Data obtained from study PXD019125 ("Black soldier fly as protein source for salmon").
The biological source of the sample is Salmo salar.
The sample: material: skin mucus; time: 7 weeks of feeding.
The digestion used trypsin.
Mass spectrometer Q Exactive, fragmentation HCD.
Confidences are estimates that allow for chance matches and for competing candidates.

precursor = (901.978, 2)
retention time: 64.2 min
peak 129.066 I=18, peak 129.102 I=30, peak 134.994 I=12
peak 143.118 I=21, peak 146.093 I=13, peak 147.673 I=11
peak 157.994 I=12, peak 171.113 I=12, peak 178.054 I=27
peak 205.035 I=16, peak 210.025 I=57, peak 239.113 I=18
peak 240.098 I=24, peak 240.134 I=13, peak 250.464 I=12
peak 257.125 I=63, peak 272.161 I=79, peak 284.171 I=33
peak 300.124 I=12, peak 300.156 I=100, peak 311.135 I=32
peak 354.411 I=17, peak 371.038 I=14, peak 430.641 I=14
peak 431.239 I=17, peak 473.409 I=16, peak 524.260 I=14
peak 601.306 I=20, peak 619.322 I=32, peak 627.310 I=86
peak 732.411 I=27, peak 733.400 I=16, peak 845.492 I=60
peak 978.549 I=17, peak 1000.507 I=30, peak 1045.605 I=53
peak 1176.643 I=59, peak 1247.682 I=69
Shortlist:
#1 [+42.0106]-SGIQQAMSLLITSFHK (0.99)
Modifications: acetylation on the N-terminus; Molecular formula: C80H131N21O24S; Matched intensity: 65%; Bond coverage: 9 of 15; From protein: Protein S100 (LOC106588176, A0A1S3PXD9); Residues: 2-17; Organism: Salmo salar; Order not shown by the fragments: S1-I3, S8-L9, T12-S13, H15-K16
Peak assignments: 129.10 [y1-H2O], 143.12 [GI-CO internal], 171.11 [GI internal], 257.13 [QQ internal], 272.16 [a3], 284.17 [y2], 300.16 [b3], 431.24 [y3], 601.31 [y5-H2O], 619.32 [y5], 627.31 [b6], 732.41 [y6], 845.49 [y7], 1045.61 [y9], 1176.64 [y10], 1247.68 [y11]